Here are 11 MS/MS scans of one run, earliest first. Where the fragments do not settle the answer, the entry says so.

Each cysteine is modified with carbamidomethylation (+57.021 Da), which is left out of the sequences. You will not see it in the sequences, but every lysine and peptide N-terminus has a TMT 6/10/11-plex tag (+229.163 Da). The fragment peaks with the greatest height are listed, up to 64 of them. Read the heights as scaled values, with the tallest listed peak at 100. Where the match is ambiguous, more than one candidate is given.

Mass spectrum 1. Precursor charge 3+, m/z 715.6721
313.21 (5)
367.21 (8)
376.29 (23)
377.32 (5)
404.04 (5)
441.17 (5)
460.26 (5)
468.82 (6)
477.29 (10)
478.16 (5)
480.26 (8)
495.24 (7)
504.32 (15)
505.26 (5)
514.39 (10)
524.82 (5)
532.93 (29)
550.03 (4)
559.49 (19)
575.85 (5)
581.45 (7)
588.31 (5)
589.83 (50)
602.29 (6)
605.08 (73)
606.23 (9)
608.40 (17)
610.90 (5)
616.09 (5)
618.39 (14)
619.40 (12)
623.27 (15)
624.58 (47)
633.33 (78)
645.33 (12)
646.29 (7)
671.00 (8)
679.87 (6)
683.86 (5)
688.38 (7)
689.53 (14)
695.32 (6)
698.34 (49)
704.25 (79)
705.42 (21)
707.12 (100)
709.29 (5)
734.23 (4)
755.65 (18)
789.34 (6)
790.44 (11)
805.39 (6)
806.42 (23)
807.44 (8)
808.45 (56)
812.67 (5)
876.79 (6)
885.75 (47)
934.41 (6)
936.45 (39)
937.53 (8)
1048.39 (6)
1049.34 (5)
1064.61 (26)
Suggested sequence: GGAVMCENCMTSNQK 90%
Residues the ladder does not order: G1-V4
Peak labels: b9++ 605.08, b14++ 885.75, y1 376.29, y5 806.42, y4 705.42, y2 504.32, y3 618.39, b5 645.33, b4 514.39, y6 937.53, y5 isotope 807.44, y9++ 671.00, y4-NH3 688.38, b7 934.41, b6 805.39, b8 1048.39, y1 isotope 377.32, b8++ 524.82, b8 isotope 1049.34, y2 isotope 505.26

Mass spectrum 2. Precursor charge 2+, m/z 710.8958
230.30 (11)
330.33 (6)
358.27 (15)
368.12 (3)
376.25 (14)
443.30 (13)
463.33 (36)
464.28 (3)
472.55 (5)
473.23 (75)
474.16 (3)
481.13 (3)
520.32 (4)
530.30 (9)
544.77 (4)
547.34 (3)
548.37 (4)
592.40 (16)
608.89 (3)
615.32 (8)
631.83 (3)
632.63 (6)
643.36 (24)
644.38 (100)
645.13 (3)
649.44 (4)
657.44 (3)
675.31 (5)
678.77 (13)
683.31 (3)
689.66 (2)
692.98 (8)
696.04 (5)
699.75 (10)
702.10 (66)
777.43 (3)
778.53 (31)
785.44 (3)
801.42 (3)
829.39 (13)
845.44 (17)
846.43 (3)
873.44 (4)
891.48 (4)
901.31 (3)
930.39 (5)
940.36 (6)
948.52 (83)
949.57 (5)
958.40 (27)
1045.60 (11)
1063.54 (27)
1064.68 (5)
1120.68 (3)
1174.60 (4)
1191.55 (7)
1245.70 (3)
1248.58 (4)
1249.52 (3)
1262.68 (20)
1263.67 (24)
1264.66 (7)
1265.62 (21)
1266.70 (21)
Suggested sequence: QDGLWESK 99%
Residues the ladder does not order: none
Peak labels: y6 948.52, b2 473.23, p-H2O++ 702.10, y2 463.33, y4 778.53, y7 1063.54, b6 958.40, b4 643.36, y3 592.40, b1 358.27, y1 376.25, b5 829.39, b7 1045.60, b3 530.30, a4 615.32, a1 330.33, y6 isotope 949.57, y7 isotope 1064.68, y5 891.48, y5-H2O 873.44, a5 801.42, b2 isotope 474.16, y2 isotope 464.28

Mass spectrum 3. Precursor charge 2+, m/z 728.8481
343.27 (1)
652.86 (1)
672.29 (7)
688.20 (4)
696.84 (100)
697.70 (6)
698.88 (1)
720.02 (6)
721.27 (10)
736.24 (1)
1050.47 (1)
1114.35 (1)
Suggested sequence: LMM(+15.99)DFNGNNR 30%; or LM(+15.99)MDFNGNNR 25%
Peak labels (top candidate): y6 721.27, p-H2O++ 720.02, b4 736.24, b1 343.27

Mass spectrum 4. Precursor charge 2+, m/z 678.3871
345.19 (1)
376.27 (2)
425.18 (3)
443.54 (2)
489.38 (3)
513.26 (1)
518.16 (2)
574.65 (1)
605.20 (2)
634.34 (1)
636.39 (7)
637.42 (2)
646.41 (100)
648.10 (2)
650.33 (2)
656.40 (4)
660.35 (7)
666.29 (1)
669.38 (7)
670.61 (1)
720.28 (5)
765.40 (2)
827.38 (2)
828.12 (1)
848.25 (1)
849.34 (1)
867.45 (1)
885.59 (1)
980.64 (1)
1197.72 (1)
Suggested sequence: DIM(+15.99)DFLK 90%
Residues the ladder does not order: D1-D4
Peak labels: y3 636.39, p-H2O++ 669.38, b4 720.28, y2 489.38, y1 376.27, y3 isotope 637.42, b5 867.45

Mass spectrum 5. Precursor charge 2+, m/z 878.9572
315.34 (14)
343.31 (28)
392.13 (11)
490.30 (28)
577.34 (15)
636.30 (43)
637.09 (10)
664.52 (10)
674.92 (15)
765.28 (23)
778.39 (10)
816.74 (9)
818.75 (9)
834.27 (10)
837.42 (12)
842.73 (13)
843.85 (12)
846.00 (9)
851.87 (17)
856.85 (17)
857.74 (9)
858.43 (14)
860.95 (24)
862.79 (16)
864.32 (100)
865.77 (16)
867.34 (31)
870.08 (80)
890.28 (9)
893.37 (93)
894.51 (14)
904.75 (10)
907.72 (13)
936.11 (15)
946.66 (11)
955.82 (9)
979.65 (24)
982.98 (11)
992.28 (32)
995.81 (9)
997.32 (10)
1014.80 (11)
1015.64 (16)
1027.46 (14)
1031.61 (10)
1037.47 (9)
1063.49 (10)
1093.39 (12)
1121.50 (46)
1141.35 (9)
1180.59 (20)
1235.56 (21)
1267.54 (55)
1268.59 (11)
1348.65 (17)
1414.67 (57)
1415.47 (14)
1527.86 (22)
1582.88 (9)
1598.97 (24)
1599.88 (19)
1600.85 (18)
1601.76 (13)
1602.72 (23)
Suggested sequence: LFSSNDVENIFSR 99%
Residues the ladder does not order: F11-S12
Peak labels: y7 864.32, b6 893.37, p-H2O++ 870.08, y12 1414.67, y11 1267.54, b8 1121.50, y5 636.30, b2 490.30, b1 343.31, y6 765.28, b9 1235.56, y10 1180.59, b10 1348.65, b3 577.34, b6 isotope 894.51, a1 315.34, y9 1093.39, y3-NH3 392.13, y11 isotope 1268.59, b5 778.39, b12 1582.88

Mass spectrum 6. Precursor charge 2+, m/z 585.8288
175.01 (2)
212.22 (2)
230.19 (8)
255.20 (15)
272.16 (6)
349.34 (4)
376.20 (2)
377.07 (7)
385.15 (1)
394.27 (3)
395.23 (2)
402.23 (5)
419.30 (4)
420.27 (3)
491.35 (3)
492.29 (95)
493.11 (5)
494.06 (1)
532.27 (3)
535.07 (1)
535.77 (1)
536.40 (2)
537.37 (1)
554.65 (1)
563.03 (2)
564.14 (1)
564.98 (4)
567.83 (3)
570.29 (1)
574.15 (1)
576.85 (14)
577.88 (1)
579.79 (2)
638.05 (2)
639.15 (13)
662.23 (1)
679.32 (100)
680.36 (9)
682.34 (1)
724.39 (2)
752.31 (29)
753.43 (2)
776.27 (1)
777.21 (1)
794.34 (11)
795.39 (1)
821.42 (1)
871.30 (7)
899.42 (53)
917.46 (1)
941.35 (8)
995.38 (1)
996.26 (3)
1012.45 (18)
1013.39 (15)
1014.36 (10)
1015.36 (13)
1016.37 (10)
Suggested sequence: FDFLFPR 99%
Residues the ladder does not order: none
Peak labels: y5 679.32, b2 492.29, b5 899.42, b4 752.31, y2-NH3 255.20, p-H2O++ 576.85, b3 639.15, y6 794.34, y5 isotope 680.36, b1 377.07, y2 272.16, b2 isotope 493.11, y3-NH3 402.23, y3 419.30, a1 349.34, b6 996.26, y4 532.27, a4 724.39, b4 isotope 753.43, y6 isotope 795.39

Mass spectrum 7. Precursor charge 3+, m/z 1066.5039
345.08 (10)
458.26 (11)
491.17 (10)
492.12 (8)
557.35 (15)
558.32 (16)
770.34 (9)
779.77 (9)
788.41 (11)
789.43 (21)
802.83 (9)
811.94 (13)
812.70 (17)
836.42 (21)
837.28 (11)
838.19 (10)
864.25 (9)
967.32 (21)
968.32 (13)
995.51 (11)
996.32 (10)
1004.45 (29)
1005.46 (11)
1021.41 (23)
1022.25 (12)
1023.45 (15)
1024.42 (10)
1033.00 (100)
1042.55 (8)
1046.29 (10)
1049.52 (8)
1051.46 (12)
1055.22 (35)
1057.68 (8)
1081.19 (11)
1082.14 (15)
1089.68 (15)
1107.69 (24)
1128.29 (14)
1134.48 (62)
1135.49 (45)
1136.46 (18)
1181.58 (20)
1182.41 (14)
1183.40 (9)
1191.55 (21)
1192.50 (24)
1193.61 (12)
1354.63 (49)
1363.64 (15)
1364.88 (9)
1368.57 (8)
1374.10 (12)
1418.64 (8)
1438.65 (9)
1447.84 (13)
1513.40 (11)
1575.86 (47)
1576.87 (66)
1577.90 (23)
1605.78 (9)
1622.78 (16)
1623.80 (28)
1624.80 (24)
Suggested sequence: NFPSSCVLGPEGTPASWTLMDQTGEMR 90%
Residues the ladder does not order: N1-F2, P3-V7, P10-T13, P14-W17, T18-L19, D21-R27
Peak labels: b8 1134.48, b13 1575.86, b8 isotope 1135.49, b7-NH3 or y18++ 1004.45, b7 1021.41, b9 1191.55, y8 967.32, y7 836.42, y10 1181.58, y14 1622.78, y10 isotope 1182.41, y8 isotope 968.32, y14++ 811.94, b7 isotope 1022.25, b13++ 788.41, y7 isotope 837.28, b2 491.17, y26-H2O++ 1418.64

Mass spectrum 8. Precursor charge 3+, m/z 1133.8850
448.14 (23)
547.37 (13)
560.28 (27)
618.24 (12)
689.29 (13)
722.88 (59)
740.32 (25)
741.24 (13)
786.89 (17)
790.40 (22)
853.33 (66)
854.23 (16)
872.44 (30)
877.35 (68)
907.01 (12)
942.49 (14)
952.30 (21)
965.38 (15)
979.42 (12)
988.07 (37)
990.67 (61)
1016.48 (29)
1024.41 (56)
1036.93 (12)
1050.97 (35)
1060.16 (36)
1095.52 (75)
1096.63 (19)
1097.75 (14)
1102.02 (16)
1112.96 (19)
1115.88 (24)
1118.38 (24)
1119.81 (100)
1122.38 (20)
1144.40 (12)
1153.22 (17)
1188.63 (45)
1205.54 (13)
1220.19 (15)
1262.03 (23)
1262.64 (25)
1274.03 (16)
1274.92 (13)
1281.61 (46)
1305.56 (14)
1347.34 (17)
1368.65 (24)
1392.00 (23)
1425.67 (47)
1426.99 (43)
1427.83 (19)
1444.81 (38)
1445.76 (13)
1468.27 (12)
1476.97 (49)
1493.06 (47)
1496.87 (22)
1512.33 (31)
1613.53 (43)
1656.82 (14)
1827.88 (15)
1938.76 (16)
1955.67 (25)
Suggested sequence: WPNLIHEPLDQGNCAGSWAFSTAAVASDR 99%
Residues the ladder does not order: P2-L4, P8-D10, G12-N13, S27-D28
Peak labels: b7 1119.81, y11 1095.52, y9 877.35, b5 853.33, b6 990.67, b10++ 722.88, y10 1024.41, b25++ 1476.97, y28++ 1493.06, y14 1425.67, y12 1281.61, b19++ 1188.63, b24++ 1426.99, b28++ 1613.53, b10 1444.81, b15++ 988.07, b17++ 1060.16, b17-H2O++ 1050.97, b26++ 1512.33, b13++ 872.44, b16++ 1016.48, b7++ 560.28, b4 740.32, y19 1955.67, y13 1368.65, b23++ 1392.00, y4 448.14, b20++ 1262.03, y15 1496.87, y8 790.40, b14++ 952.30, y11 isotope 1096.63, b22-H2O++ 1347.34, b18++ 1153.22, b11++ 786.89, b5 isotope 854.23, y24++ 1274.03, y18 1827.88, b21++ 1305.56, y16 1656.82, y5 547.37, b10 isotope 1445.76, y7 689.29, b4 isotope 741.24, y23++ 1205.54, y6 618.24

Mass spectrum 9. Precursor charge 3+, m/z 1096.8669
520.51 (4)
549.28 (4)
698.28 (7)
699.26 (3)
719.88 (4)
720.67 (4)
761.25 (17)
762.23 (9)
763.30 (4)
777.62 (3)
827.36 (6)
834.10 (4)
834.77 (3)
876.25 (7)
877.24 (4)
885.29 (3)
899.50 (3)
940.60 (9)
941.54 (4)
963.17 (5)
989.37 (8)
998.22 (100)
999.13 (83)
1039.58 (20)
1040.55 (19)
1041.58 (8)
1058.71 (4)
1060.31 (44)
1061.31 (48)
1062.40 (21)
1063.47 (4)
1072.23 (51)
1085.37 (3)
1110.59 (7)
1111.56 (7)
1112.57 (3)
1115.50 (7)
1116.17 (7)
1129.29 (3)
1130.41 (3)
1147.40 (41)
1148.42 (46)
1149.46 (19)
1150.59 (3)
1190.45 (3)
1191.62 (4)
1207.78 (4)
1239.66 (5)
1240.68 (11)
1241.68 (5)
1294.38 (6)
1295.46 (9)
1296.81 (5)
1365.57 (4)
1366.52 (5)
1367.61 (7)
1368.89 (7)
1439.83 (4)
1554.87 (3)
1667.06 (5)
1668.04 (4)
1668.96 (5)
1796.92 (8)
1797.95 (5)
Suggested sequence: QQLVELVAEQADLEQAFSPSDPDCVDR 99%
Residues the ladder does not order: Q1-V4, A11-L13, E14-Q15, P19-S20, P22-D23, C24-R27
Peak labels: b16++ 998.22, y9 1060.31, y10 1147.40, b7 1039.58, y6 761.25, y6 isotope 762.23, b6 940.60, b10 1367.61, y7 876.25, b4 698.28, b8 1110.59, y11 1294.38, b5 827.36, b9 1239.66, y7 isotope 877.24, b6 isotope 941.54, y12 1365.57, b13++ 834.10, y4 549.28, b4 isotope 699.26

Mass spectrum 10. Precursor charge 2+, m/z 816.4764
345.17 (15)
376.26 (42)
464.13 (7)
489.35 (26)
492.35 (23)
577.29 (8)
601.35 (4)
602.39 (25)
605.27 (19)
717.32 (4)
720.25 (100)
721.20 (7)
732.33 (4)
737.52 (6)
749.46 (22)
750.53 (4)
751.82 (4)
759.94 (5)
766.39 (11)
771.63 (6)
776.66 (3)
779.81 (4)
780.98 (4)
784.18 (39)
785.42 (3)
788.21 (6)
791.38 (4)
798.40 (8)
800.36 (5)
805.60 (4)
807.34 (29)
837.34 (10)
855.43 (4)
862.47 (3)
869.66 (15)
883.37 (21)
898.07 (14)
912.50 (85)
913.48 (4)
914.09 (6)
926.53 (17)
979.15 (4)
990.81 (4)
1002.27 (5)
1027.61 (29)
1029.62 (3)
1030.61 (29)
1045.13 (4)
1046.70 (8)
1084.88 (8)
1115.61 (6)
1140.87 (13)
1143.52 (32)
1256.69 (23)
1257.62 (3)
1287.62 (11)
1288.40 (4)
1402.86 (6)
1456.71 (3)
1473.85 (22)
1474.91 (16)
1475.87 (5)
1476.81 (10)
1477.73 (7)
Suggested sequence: DFIDYFLIK 99%
Residues the ladder does not order: none
Peak labels: b4 720.25, y5 912.50, y1 376.26, b7 1143.52, b6 1030.61, y6 1027.61, p-H2O++ 807.34, y2 489.35, y3 602.39, b8 1256.69, b2 492.35, y4 749.46, b5 883.37, b3 605.27, b1 345.17, y8 1287.62, a3 577.29, b4 isotope 721.20, a7 1115.61, y5 isotope 913.48, y4 isotope 750.53, a5 855.43, b8 isotope 1257.62

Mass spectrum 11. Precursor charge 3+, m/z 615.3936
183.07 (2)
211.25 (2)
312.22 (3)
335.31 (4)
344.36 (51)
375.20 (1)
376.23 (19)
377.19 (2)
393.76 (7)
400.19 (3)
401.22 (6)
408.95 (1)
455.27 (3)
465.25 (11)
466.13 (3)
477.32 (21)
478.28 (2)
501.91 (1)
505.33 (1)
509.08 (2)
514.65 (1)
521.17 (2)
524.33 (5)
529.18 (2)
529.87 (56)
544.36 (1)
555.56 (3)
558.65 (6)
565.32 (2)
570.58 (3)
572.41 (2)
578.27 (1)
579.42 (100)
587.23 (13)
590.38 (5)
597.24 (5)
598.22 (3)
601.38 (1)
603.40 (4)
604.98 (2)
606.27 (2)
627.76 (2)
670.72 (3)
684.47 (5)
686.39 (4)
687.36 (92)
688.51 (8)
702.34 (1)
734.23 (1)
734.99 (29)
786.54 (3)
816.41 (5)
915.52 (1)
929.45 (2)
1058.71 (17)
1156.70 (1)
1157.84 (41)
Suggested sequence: ILVFNIEVPITK 99%
Residues the ladder does not order: I1-V3, F4-N5
Peak labels: b8++ 579.42, y4 687.36, b7++ 529.87, y4++ 344.36, b8 1157.84, b11++ 734.99, y2 477.32, y1 376.23, b7 1058.71, b6++ 465.25, y4 isotope 688.51, y5++ 393.76, y3 590.38, b5 816.41, b3 555.56, y5 786.54, y2 isotope 478.28, y1 isotope 377.19, y6 915.52

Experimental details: The sample was sourced from Mus musculus. Sample conditions: material: liver; strain: Collaborative Cross inbred strains (mixed); mixed: 10 Collaborative Cross mice of both sexes plus pooled reference channel. Digest: trypsin. Tandem mass spectra were obtained on Orbitrap Fusion Lumos by means of CID fragmentation. MS2 resolution: low (0.5 m/z tolerance).